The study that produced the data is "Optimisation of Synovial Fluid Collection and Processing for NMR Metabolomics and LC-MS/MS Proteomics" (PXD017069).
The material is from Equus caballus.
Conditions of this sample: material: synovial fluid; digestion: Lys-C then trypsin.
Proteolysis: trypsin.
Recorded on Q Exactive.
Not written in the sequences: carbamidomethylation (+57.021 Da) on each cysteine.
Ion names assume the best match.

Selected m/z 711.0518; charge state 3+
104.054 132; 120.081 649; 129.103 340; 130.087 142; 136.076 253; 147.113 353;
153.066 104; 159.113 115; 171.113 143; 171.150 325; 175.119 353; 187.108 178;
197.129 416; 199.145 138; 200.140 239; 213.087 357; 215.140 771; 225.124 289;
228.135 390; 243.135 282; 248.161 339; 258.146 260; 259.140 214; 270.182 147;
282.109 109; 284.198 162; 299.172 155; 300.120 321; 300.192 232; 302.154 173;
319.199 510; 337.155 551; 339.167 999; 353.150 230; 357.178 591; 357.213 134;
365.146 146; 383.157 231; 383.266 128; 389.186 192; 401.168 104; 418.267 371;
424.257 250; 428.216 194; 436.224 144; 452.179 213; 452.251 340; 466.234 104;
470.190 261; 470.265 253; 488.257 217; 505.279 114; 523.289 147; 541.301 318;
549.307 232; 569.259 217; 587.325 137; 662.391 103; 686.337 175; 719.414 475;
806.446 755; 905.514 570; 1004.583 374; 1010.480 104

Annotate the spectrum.
147.113 = y1, 248.161 = y2, 319.199 = y3, 418.267 = y4, 549.307 = y5, 662.391 = y6, 719.414 = y7, 806.446 = y8, 905.514 = y9, 1004.583 = y10, 243.135 = b2, 357.178 = b3, 470.265 = b4, 541.301 = b5, 129.103 = y1-H2O, 130.087 = y1-NH3, 225.124 = b2-H2O, 339.167 = b3-H2O, 452.251 = b4-H2O, 523.289 = b5-H2O, 1010.480 = b10-H2O, 215.140 = a2, 159.113 = internal SV-CO, 171.113 = internal GL, 171.150 = internal VV-CO, 187.108 = internal SV, 199.145 = internal VV, 200.140 = internal IN-CO, 213.087 = internal PD, 228.135 = internal IN, 258.146 = internal SGL, 282.109 = internal PDS-H2O, 299.172 = internal NLA, 300.120 = internal PDS, 302.154 = internal GLM, 357.213 = internal VSGL, 389.186 = internal SGLM, 401.168 = internal PDST, 104.054 = imm M

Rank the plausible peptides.
EINLAPDSTSVVVSGLMVATK
Chance of being right: 0.99

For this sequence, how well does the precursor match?
The mass error is +4.4 ppm, as the calculated m/z is 711.0487.

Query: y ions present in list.
y1, y2, y3, y4, y5, y6, y7, y8, y9 and y10.

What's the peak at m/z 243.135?
Identity of m/z 243.135: b2 - the first 2 residues (EI), charge 1+.